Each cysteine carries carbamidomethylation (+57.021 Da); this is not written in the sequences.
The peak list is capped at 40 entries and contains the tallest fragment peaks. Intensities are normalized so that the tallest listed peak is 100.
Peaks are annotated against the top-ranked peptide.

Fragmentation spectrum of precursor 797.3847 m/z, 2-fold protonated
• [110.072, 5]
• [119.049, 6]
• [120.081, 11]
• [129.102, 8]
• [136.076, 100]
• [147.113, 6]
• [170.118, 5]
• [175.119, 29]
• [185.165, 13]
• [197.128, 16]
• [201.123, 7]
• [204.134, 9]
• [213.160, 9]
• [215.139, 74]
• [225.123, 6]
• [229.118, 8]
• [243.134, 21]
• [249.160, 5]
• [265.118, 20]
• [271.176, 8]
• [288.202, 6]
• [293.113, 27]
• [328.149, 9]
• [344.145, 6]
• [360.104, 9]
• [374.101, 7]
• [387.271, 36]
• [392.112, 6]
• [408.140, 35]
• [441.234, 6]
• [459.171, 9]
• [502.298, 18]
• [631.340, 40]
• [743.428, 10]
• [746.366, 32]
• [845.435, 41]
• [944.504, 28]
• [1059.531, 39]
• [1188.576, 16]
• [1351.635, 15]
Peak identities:
175.119 → y(1)
288.202 → y(2)
387.271 → y(3)
502.298 → y(4)
631.340 → y(5)
746.366 → y(6)
845.435 → y(7)
944.504 → y(8)
1059.531 → y(9)
1188.576 → y(10)
1351.635 → y(11)
243.134 → b(2)
271.176 → y(2)-NH3
225.123 → b(2)-H2O
215.139 → a(2)
185.165 → VL-CO internal
213.160 → VL internal
265.118 → YE-CO internal
293.113 → YE internal
344.145 → EDV internal
360.104 → DED internal
408.140 → YED internal
459.171 → VDED internal
136.076 → immonium Y
Proposed sequence: EIYEDVVDEDVLR
Estimated probability: 0.99
Modifications: none
Error: -1.3 ppm
Organism: Saccharomyces cerevisiae
Neutral mass: 1592.755 Da
Residues the ladder does not order: E1-I2

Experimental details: The sample analysed here came from Saccharomyces cerevisiae. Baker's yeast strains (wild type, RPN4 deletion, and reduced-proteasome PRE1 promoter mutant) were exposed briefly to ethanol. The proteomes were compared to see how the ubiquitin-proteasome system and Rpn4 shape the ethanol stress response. Sample conditions: medium: YPD. The proteins were cleaved with trypsin. The instrument was Q Exactive HF.